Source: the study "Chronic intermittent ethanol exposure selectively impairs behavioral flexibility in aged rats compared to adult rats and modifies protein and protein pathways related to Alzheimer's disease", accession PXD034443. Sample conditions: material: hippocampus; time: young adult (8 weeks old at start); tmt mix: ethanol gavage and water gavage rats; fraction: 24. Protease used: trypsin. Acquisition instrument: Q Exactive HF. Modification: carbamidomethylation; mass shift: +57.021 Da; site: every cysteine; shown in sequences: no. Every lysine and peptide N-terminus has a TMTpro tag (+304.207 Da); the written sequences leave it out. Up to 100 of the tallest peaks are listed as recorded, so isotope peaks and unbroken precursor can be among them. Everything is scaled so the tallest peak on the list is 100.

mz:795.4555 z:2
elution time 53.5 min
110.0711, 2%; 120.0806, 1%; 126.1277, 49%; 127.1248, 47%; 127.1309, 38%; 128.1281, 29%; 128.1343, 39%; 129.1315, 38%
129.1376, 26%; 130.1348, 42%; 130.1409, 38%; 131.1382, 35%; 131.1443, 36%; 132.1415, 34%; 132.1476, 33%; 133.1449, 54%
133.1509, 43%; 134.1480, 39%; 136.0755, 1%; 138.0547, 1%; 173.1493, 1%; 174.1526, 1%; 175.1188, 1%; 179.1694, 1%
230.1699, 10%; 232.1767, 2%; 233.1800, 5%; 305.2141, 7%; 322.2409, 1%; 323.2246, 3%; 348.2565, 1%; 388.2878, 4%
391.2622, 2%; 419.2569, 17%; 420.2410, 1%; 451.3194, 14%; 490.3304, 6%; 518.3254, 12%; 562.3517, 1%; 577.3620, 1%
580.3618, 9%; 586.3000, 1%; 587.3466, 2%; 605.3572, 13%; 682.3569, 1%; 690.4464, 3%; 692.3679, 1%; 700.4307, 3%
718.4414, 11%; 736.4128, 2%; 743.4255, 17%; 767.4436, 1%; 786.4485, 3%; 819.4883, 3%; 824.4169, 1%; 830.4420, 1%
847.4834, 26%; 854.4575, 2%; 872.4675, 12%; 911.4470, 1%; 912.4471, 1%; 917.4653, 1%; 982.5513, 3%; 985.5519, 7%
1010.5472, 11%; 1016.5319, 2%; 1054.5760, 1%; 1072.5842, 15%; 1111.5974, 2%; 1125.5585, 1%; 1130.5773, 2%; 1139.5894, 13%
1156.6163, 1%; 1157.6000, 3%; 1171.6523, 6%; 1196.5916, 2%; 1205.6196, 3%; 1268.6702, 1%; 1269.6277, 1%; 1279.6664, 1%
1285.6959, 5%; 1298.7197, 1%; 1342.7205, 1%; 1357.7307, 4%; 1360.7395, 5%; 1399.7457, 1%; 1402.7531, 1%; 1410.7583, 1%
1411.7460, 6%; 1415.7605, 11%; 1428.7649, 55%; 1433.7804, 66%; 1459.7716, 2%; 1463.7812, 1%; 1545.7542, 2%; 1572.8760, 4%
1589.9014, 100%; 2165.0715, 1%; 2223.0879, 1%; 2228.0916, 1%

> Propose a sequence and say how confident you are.
NVSLEYEK - 99%

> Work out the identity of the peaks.
tag reporter 126.13 | tag reporter 127.12 | tag reporter 127.13 | tag reporter 128.13 | tag reporter 128.13 | tag reporter 129.13 | tag reporter 129.14 | tag reporter 130.13 | tag reporter 130.14 | tag reporter 131.14 | tag reporter 131.14 | tag reporter 132.14 | tag reporter 132.15 | tag reporter 133.14 | tag reporter 133.15 | tag reporter 134.15 | Y immonium 136.08 | intact tag 305.21 | a1+ 391.26 | b1+ 419.26 | y1+ 451.32 | a2+ 490.33 | b2+ 518.33 | y2-H2O+ 562.35 | a3+ 577.36 | y2+ 580.36 | b3-H2O+ 587.35 | b3+ 605.36 | a4+ 690.45 | b4-H2O+ 700.43 | b4+ 718.44 | y3+ 743.43 | p-H2O++ 786.45 | a5+ 819.49 | b5+ 847.48 | y4-H2O+ 854.46 | y4+ 872.47 | a6+ 982.55 | y5+ 985.55 | b6+ 1010.55 | y6-H2O+ 1054.58 | y6+ 1072.58 | a7+ 1111.60 | b7+ 1139.59 | y7+ 1171.65 | p+ 1589.90

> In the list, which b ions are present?
b1, b2, b3, b4, b5, b6 and b7.

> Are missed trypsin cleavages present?
None present.

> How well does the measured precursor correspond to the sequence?
The error is +0.4 ppm, given a calculated m/z of 795.4552.